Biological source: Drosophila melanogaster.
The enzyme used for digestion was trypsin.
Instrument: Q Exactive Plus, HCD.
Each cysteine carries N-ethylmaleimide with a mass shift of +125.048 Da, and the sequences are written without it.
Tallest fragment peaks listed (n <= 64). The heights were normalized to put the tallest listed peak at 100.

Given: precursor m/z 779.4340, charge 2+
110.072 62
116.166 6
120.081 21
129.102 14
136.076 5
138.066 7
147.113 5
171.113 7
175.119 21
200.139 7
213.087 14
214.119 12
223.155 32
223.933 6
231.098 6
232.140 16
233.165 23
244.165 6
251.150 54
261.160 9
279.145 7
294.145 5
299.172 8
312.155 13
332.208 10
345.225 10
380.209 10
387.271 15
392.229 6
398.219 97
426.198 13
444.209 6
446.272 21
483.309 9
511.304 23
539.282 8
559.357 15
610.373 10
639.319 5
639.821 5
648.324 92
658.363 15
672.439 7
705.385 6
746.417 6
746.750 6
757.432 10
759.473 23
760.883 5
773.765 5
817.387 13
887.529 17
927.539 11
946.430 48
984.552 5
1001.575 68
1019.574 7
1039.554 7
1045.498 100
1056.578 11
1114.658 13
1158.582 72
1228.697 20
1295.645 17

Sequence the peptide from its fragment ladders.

Precursor m/z = 779.4340, charge = 2+, neutral mass = 1556.853 Da.

y series, C-terminal residue first, counted from water plus a proton (19.018):
y1 175.119: +156.101 = R
y2 232.140: +57.021 = G
y3 345.225: +113.085 = L/I
y4 446.272: +101.047 = T
y5 559.357: +113.085 = L/I
y6 672.439: +113.082 = L/I
y7 759.473: +87.034 = S
y8 887.529: +128.056 = Q
y9 1001.575: +114.046 = N
y10 1114.658: +113.083 = L/I
y11 1228.697: +114.039 = N
From the final y ion to the whole peptide (MH+): 329.16 = an open gap

Series: b; read from: N-terminus; start: a proton (1.007):
b2 231.098: +230.091 = maybe E + T, or M + V; order not shown
b4 444.209: +213.111 = maybe G + R, or N + V; order not shown

Given the precursor mass, the b ion at 231.098 and the y ion at 1228.697 break bonds that are 99.07 apart: V

From these steps alone: (230.091 Da)VNLNQSLLTLGR. L stands for leucine or isoleucine, which have the same mass.

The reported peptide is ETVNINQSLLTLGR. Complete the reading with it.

230.091: ET, 230.090 by calculation
Total: 1556.852 Da calculated, 1556.853 Da from the precursor.

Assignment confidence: 0.99
Matched peaks: y9 at 1001.575, y7 at 759.473, y4 at 446.272, y1 at 175.119, y11 at 1228.697, y8 at 887.529, y2 at 232.140, y5 at 559.357, b2-H2O at 213.087, b4-H2O at 426.198, y10 at 1114.658, b3-H2O at 312.155, y3 at 345.225, b5-H2O at 539.282, y6 at 672.439, b4 at 444.209, b2 at 231.098, y9-NH3 at 984.552